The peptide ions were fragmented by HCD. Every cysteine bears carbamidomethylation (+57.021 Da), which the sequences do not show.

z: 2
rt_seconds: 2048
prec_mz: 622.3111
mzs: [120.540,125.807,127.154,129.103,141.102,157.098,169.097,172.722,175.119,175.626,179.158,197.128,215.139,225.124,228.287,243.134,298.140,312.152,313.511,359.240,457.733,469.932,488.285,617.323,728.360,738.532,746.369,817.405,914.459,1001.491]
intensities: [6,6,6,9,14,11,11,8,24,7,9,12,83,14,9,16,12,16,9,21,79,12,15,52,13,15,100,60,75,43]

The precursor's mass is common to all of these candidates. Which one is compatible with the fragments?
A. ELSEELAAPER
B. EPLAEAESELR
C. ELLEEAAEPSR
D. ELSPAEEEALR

D - ELSPAEEEALR.

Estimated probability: 99%
Peak assignments: 746.369 is y6+; 215.139 is a2+; 457.733 is y8++; 914.459 is y8+; 817.405 is y7+; 617.323 is y5+; 1001.491 is y9+; 175.119 is y1+; 359.240 is y3+; 243.134 is b2+; 488.285 is y4+; 141.102 is PA-CO internal; 225.124 is b2-H2O+; 728.360 is y6-H2O+; 298.140 is PAE internal; 169.097 is PA internal